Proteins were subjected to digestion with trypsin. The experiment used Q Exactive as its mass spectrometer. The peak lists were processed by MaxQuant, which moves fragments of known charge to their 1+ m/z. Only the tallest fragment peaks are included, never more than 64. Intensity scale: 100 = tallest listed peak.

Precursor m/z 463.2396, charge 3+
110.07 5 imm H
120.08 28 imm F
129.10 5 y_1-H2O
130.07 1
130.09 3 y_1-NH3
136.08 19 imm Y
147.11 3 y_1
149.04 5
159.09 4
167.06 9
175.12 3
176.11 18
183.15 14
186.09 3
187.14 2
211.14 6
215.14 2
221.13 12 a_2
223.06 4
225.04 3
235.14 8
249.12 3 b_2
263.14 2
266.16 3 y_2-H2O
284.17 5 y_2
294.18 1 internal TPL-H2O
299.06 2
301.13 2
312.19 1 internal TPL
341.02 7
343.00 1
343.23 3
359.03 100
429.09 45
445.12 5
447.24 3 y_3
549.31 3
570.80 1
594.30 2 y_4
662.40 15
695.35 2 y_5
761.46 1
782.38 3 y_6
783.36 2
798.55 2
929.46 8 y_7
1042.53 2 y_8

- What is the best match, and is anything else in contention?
  FTPLFSTFYHK (0.99)

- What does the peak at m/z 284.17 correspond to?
  Ion: y_2. m/z: 284.17. Corresponds to the last 2 residues (HK), charge 1+.

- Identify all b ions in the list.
  b2.